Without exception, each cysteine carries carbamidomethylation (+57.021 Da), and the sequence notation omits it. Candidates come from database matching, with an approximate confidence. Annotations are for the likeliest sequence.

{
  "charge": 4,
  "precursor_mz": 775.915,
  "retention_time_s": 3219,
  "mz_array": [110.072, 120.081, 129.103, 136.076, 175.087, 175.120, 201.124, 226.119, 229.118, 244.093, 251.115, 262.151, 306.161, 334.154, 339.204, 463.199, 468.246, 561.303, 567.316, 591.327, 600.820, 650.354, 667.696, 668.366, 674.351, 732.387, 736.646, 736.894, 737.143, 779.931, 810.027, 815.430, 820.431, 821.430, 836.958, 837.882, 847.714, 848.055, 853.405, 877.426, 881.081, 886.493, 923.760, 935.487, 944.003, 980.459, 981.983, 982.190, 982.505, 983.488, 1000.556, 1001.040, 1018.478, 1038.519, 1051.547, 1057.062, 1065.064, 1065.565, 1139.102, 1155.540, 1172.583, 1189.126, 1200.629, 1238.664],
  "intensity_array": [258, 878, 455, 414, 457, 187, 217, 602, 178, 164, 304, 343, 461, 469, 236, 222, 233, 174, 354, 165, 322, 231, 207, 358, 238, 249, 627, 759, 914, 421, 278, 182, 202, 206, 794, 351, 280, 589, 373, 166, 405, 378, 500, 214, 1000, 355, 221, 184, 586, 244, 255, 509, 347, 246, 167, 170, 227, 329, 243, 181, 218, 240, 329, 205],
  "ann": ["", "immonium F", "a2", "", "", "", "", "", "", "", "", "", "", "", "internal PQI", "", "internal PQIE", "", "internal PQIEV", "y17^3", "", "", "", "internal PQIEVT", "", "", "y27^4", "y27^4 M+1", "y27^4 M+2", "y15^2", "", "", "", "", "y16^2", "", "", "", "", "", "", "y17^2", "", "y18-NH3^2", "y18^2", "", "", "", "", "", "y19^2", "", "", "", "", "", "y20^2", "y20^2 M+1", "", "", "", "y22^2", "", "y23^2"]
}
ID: GVPQIEVTFEIDVNGILRVTAEDKGTGNK picked at isotope +1 [90%]
PTMs: none
Explained intensity: 41%
Bond coverage: 9 of 28
Protein: Endoplasmic reticulum chaperone BiP (HSPA5, P11021)
Protein positions: 493-521
Residues the ladder does not order: G1-V2, P3-E6, T8-F9, G15-K29

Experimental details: Sample: Homo sapiens. The proteins were cleaved with trypsin. Fragmentation = HCD.